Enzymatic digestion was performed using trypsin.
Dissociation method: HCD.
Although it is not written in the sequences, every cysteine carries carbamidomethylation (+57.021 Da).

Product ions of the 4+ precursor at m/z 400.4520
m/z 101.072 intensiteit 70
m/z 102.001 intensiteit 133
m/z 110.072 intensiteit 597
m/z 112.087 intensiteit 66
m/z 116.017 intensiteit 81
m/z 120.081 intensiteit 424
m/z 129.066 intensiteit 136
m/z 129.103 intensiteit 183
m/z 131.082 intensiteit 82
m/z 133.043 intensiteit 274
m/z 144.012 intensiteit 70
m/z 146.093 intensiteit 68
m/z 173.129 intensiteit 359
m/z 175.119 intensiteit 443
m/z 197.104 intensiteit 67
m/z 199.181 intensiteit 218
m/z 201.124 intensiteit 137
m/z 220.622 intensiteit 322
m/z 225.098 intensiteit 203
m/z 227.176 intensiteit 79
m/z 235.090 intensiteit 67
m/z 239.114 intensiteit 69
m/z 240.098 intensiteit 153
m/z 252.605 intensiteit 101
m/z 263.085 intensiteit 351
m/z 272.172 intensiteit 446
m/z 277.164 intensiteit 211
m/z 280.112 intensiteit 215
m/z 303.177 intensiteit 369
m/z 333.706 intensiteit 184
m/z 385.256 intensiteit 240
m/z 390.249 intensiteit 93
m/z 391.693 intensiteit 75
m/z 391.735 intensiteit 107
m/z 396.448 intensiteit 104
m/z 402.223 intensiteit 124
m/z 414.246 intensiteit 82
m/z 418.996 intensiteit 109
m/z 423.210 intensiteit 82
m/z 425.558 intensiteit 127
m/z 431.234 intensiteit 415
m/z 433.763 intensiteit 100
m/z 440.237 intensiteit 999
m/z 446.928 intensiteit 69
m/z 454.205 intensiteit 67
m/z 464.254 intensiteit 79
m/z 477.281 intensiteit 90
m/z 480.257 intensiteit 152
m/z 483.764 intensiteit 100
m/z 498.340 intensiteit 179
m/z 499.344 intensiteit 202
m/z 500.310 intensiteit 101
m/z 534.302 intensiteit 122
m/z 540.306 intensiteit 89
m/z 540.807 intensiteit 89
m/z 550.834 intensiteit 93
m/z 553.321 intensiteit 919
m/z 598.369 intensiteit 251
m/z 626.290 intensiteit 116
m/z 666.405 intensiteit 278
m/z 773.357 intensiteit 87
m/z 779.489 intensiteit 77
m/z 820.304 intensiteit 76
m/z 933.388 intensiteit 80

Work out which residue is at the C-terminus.
R = arginine.

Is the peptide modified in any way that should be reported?
Nope.

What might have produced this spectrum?
CFSHNSSLILHQR
Estimated probability: 0.99
Next best: none

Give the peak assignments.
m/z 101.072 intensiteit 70 imm(Q)
m/z 102.001 intensiteit 133 unknown
m/z 110.072 intensiteit 597 imm(H)
m/z 112.087 intensiteit 66 imm(R-17)
m/z 116.017 intensiteit 81 unknown
m/z 120.081 intensiteit 424 imm(F)
m/z 129.066 intensiteit 136 unknown
m/z 129.103 intensiteit 183 unknown
m/z 131.082 intensiteit 82 unknown
m/z 133.043 intensiteit 274 a(1)
m/z 144.012 intensiteit 70 unknown
m/z 146.093 intensiteit 68 unknown
m/z 173.129 intensiteit 359 int(SL-28)
m/z 175.119 intensiteit 443 y(1)
m/z 197.104 intensiteit 67 int(SH-28)
m/z 199.181 intensiteit 218 int(LI-28)
m/z 201.124 intensiteit 137 int(SL)
m/z 220.622 intensiteit 322 y(3)^2+
m/z 225.098 intensiteit 203 int(SH)
m/z 227.176 intensiteit 79 int(LI)
m/z 235.090 intensiteit 67 unknown
m/z 239.114 intensiteit 69 unknown
m/z 240.098 intensiteit 153 unknown
m/z 252.605 intensiteit 101 unknown
m/z 263.085 intensiteit 351 unknown
m/z 272.172 intensiteit 446 unknown
m/z 277.164 intensiteit 211 y(4)^2+
m/z 280.112 intensiteit 215 a(2)
m/z 303.177 intensiteit 369 y(2)
m/z 333.706 intensiteit 184 y(5)^2+
m/z 385.256 intensiteit 240 unknown
m/z 390.249 intensiteit 93 y(6)^2+
m/z 391.693 intensiteit 75 unknown
m/z 391.735 intensiteit 107 unknown
m/z 396.448 intensiteit 104 unknown
m/z 402.223 intensiteit 124 y(10)^3+
m/z 414.246 intensiteit 82 unknown
m/z 418.996 intensiteit 109 unknown
m/z 423.210 intensiteit 82 y(3)-17
m/z 425.558 intensiteit 127 unknown
m/z 431.234 intensiteit 415 y(11)^3+
m/z 433.763 intensiteit 100 y(7)^2+
m/z 440.237 intensiteit 999 y(3)
m/z 446.928 intensiteit 69 unknown
m/z 454.205 intensiteit 67 unknown
m/z 464.254 intensiteit 79 unknown
m/z 477.281 intensiteit 90 y(8)^2+
m/z 480.257 intensiteit 152 y(12)^3+
m/z 483.764 intensiteit 100 unknown
m/z 498.340 intensiteit 179 unknown
m/z 499.344 intensiteit 202 unknown
m/z 500.310 intensiteit 101 unknown
m/z 534.302 intensiteit 122 y(9)^2+
m/z 540.306 intensiteit 89 unknown
m/z 540.807 intensiteit 89 unknown
m/z 550.834 intensiteit 93 unknown
m/z 553.321 intensiteit 919 y(4)
m/z 598.369 intensiteit 251 unknown
m/z 626.290 intensiteit 116 unknown
m/z 666.405 intensiteit 278 y(5)
m/z 773.357 intensiteit 87 unknown
m/z 779.489 intensiteit 77 y(6)
m/z 820.304 intensiteit 76 b(7)
m/z 933.388 intensiteit 80 b(8)

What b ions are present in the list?
b7 and b8.

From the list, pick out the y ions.
y1, y2, y3, y4, y5, y6, y7, y8, y9, y10, y11 and y12.

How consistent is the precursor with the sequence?
The expected m/z is 400.4519, making the error +0.3 ppm.